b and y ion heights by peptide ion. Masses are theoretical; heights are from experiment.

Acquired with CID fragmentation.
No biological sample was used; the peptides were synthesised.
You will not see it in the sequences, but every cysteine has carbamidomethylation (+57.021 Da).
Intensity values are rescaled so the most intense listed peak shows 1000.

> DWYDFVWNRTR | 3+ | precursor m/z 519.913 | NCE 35
273.659 Th, 160 "y4++"
302.114 Th, 230 "b2"
366.699 Th, 20 "y5++"
416.233 Th, 20 "y6++"
465.177 Th, 20 "b3"
489.767 Th, 80 "y7++"
547.281 Th, 160 "y8++"
628.812 Th, 1000 "y9++"
727.272 Th, 10 "b5"

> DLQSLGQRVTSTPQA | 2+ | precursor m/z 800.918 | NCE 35
315.166 Th, 550 "y3"
357.177 Th, 20 "b3"
416.214 Th, 170 "y4"
444.209 Th, 20 "b4"
494.265 Th, 20 "y9++"
499.275 Th, 20 "b9++"
503.246 Th, 70 "y5"
557.293 Th, 40 "b5"
579.317 Th, 10 "y11++"
604.294 Th, 100 "y6"
614.314 Th, 40 "b6"
622.833 Th, 30 "y12++"
643.839 Th, 20 "b12++"
686.863 Th, 70 "y13++"
692.365 Th, 60 "b13++"
703.362 Th, 70 "y7"
742.373 Th, 100 "b7"
743.405 Th, 180 "y14++"
756.394 Th, 500 "b14++"
859.463 Th, 60 "y8"
898.474 Th, 80 "b8"
987.522 Th, 40 "y9"
997.543 Th, 210 "b9"
1044.543 Th, 130 "y10"
1098.590 Th, 400 "b10"
1157.627 Th, 20 "y11"
1185.622 Th, 300 "b11"
1244.659 Th, 50 "y12"
1286.670 Th, 1000 "b12"
1383.723 Th, 20 "b13"

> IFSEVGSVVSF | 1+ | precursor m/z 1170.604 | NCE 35
477.234 Th, 33 "b4"
538.287 Th, 17 "y5"
576.303 Th, 133 "b5"
595.309 Th, 83 "y6"
633.324 Th, 117 "b6"
694.377 Th, 167 "y7"
720.356 Th, 183 "b7"
819.425 Th, 967 "b8"
823.420 Th, 50 "y8"
910.452 Th, 100 "y9"
918.493 Th, 1000 "b9"
1005.525 Th, 517 "b10"

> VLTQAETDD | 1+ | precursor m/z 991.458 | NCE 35
442.266 Th, 50 "b4"
479.162 Th, 20 "y4"
513.303 Th, 160 "b5"
550.199 Th, 80 "y5"
642.346 Th, 340 "b6"
678.258 Th, 100 "y6"
743.393 Th, 220 "b7"
779.305 Th, 340 "y7"
858.420 Th, 1000 "b8"
892.389 Th, 20 "y8"

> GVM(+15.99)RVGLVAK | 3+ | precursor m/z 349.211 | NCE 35
157.097 Th, 241 "b2"
218.150 Th, 34 "y2"
230.620 Th, 17 "b4++"
280.155 Th, 121 "b5++"
308.665 Th, 34 "b6++"
317.218 Th, 86 "y3"
365.207 Th, 69 "b7++"
371.750 Th, 121 "y7++"
414.742 Th, 34 "b8++"
430.302 Th, 69 "y4"
445.268 Th, 1000 "y8++"
460.234 Th, 17 "b4"
487.324 Th, 207 "y5"

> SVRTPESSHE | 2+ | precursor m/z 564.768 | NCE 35
285.119 Th, 240 "y2"
343.209 Th, 80 "b3"
372.151 Th, 67 "y3"
422.712 Th, 27 "b8++"
444.257 Th, 67 "b4"
459.183 Th, 187 "y4"
471.717 Th, 67 "y8++"
491.241 Th, 1000 "b9++"
521.252 Th, 27 "y9++"
588.226 Th, 13 "y5"
670.352 Th, 307 "b6"
685.279 Th, 160 "y6"
757.384 Th, 267 "b7"
786.326 Th, 107 "y7"
844.416 Th, 773 "b8"
942.428 Th, 40 "y8"
981.475 Th, 40 "b9"

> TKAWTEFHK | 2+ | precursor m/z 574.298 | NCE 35
230.150 Th, 210 "b2"
284.172 Th, 40 "y2"
301.187 Th, 100 "b3"
331.169 Th, 20 "y5++"
359.182 Th, 20 "b6++"
424.208 Th, 20 "y6++"
431.240 Th, 110 "y3"
432.716 Th, 40 "b7++"
459.727 Th, 70 "y7++"
487.266 Th, 250 "b4"
501.246 Th, 140 "b8++"
523.775 Th, 130 "y8++"
560.283 Th, 290 "y4"
588.314 Th, 50 "b5"
661.330 Th, 240 "y5"
717.357 Th, 190 "b6"
847.410 Th, 400 "y6"
864.425 Th, 70 "b7"
918.447 Th, 1000 "y7"
1001.484 Th, 220 "b8"

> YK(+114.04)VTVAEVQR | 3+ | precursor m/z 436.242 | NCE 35
136.074 Th, 20 "Imm-Y"
175.119 Th, 150 "y1"
201.627 Th, 270 "y3++"
266.148 Th, 110 "y4++"
301.666 Th, 1000 "y5++"
303.178 Th, 550 "y2"
303.666 Th, 70 "b4++"
351.201 Th, 110 "y6++"
353.200 Th, 280 "b5++"
388.719 Th, 690 "b6++"
402.246 Th, 980 "y3"
406.208 Th, 60 "b2"
451.259 Th, 50 "y8++"
453.240 Th, 350 "b7++"
502.774 Th, 280 "b8++"
505.277 Th, 50 "b3"
531.289 Th, 900 "y4"
566.803 Th, 120 "b9++"
602.326 Th, 480 "y5"
606.325 Th, 140 "b4"
701.394 Th, 30 "y6"
705.393 Th, 680 "b5"
776.430 Th, 200 "b6"
905.473 Th, 140 "b7"

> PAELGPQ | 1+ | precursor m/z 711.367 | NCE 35
244.129 Th, 1000 "y2"
298.140 Th, 500 "b3"
301.151 Th, 650 "y3"
411.224 Th, 860 "b4"
414.235 Th, 850 "y4"
468.245 Th, 930 "b5"
543.277 Th, 210 "y5"
565.298 Th, 370 "b6"
614.314 Th, 100 "y6"

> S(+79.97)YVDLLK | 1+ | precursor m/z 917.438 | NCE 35
260.197 Th, 20 "y2"
331.069 Th, 40 "b2"
373.281 Th, 380 "y3"
430.137 Th, 150 "b3"
488.308 Th, 510 "y4"
545.164 Th, 130 "b4"
587.376 Th, 140 "y5"
658.248 Th, 110 "b5"
750.440 Th, 1000 "y6"
771.332 Th, 170 "b6"